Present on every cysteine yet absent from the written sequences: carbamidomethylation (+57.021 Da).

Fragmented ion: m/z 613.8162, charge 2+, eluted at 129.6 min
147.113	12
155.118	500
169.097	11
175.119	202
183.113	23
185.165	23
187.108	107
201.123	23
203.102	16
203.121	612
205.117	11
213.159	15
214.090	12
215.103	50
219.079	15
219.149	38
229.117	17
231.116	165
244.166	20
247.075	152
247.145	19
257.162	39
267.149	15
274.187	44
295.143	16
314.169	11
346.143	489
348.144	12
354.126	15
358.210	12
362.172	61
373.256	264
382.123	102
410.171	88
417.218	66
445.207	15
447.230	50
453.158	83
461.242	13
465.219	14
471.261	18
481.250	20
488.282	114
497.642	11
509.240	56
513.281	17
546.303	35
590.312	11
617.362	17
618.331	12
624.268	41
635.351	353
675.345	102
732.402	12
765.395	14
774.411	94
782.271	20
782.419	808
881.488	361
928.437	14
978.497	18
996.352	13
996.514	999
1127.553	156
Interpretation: VMDVFFDVVR
Estimated probability: 0.99
Runners-up: none
Modified residues: none; Molecular formula: C57H87N13O15S; Monoisotopic mass: 1225.6165 Da; Share of listed intensity explained: 79%; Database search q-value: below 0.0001; Organism: Bdellovibrio bacteriovorus
Fragment annotation:
147.113	12 ?
155.118	500 ?
169.097	11 ?
175.119	202 y1
183.113	23 ?
185.165	23 ?
187.108	107 DV-CO internal
201.123	23 ?
203.102	16 ?
203.121	612 a2
205.117	11 ?
213.159	15 ?
214.090	12 ?
215.103	50 DV internal
219.079	15 MD-CO internal
219.149	38 VF-CO internal
229.117	17 ?
231.116	165 b2
244.166	20 ?
247.075	152 MD internal
247.145	19 VF internal
257.162	39 y2-NH3
267.149	15 FF-CO internal
274.187	44 y2
295.143	16 FF internal
314.169	11 DVV internal
346.143	489 b3
348.144	12 ?
354.126	15 ?
358.210	12 ?
362.172	61 DVF internal
373.256	264 y3
382.123	102 ?
410.171	88 FFD internal
417.218	66 a4
445.207	15 b4
447.230	50 ?
453.158	83 ?
461.242	13 FDVV internal
465.219	14 ?
471.261	18 y4-NH3
481.250	20 ?
488.282	114 y4
497.642	11 ?
509.240	56 DVFF internal
513.281	17 ?
546.303	35 ?
590.312	11 ?
617.362	17 ?
618.331	12 ?
624.268	41 ?
635.351	353 y5
675.345	102 ?
732.402	12 ?
765.395	14 y6-NH3
774.411	94 ?
782.271	20 ?
782.419	808 y6
881.488	361 y7
928.437	14 ?
978.497	18 y8-H2O
996.352	13 ?
996.514	999 y8
1127.553	156 y9

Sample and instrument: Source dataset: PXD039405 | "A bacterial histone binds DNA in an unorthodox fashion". Conditions of this sample: organism: Bdellovibrio bacteriovorus; material: cells; extract: whole cell extract; method: Q Exactive, HCD, 120 min gradient. The protease used was trypsin. Note that fragmentation was by HCD.